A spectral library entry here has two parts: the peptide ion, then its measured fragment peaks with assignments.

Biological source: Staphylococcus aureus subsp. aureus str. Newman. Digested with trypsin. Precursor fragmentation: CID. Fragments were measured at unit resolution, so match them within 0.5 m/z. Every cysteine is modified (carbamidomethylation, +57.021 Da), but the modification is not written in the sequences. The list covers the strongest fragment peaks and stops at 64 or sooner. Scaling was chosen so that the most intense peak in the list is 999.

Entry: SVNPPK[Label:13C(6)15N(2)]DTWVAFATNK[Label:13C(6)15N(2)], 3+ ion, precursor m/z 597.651
BEGIN PEAKS
230.1 / 82
268.2 / 185
329.2 / 101
330.1 / 196 y6^2
379.4 / 85
397.2 / 109
398.2 / 71
425.5 / 90
441.2 / 133 y4
442.3 / 93
443.2 / 76
466.4 / 97
468.6 / 78
477.4 / 72
480.5 / 70
509.2 / 90
519.8 / 181
521.1 / 73
530.0 / 105
535.7 / 185
543.6 / 71
544.5 / 91
552.7 / 96
553.4 / 146
554.4 / 71
555.4 / 79
558.4 / 69
562.4 / 213
563.3 / 121
566.9 / 380 b10^2
568.5 / 192
570.5 / 122
571.3 / 80
573.6 / 70
574.7 / 103
575.6 / 117
578.7 / 86
579.4 / 358
580.3 / 201
581.4 / 113
582.4 / 142
585.7 / 216
586.5 / 90
588.5 / 999 y5
589.4 / 134 y5+i
619.0 / 361
658.5 / 75
659.4 / 418 y6
666.6 / 82
675.5 / 742
710.5 / 76
732.0 / 785
746.2 / 388 y13^2
758.5 / 73 y7
762.0 / 78 b14^2
781.6 / 303
782.6 / 75
788.7 / 127
794.0 / 72 y14-H2O^2
803.1 / 446 y14^2
811.4 / 181
819.5 / 88
946.6 / 80
1033.6 / 87 b9
END PEAKS
Confidence: confident